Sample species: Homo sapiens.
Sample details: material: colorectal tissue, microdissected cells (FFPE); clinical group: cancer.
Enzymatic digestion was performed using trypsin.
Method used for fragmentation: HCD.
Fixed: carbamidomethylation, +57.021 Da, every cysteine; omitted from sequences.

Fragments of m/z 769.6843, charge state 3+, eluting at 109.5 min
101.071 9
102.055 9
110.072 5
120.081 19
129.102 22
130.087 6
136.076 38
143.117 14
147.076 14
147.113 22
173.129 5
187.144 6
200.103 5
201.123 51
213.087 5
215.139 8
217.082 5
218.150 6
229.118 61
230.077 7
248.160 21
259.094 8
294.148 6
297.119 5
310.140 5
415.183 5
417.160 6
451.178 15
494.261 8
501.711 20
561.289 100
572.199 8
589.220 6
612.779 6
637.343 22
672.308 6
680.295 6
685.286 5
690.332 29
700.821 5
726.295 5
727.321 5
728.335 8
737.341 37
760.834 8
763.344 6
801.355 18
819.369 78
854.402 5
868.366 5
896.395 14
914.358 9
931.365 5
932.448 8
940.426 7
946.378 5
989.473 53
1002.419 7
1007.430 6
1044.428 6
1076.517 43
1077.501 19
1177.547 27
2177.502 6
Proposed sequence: VEMDNLDNAQTSGIEEPSETK (99%)
Molecular formula: C93H151N25O41S; Calculated mass: 2306.0220 Da; Backbone bonds with an ion: 13 of 20; From protein: Remodeling and spacing factor 1 (RSF1, Q96T23); Residues: 678-698; Measured neutral mass: 2306.031 Da
Fragment assignments: y1+ 147.11; y2+ 248.16; y5+ 561.29; y6+ 690.33; y7+ 819.37; y8+ 932.45; y9+ 989.47; y10+ 1076.52; y11+ 1177.55; b2+ 229.12; b5+ 589.22; b8+ 931.37; b9+ 1002.42; y1-H2O+ 129.10; y1-NH3+ 130.09; y6-H2O+ 672.31; y7-H2O+ 801.36; y14-NH3++ 737.34; b5-NH3+ 572.20; b6-NH3+ 685.29; b8-NH3+ 914.36; a2+ 201.12; int(AQ) 200.10; int(SE) 217.08; int(DN) 230.08; int(EE) 259.09; int(PSET) 415.18; imm Q 101.07; imm E 102.06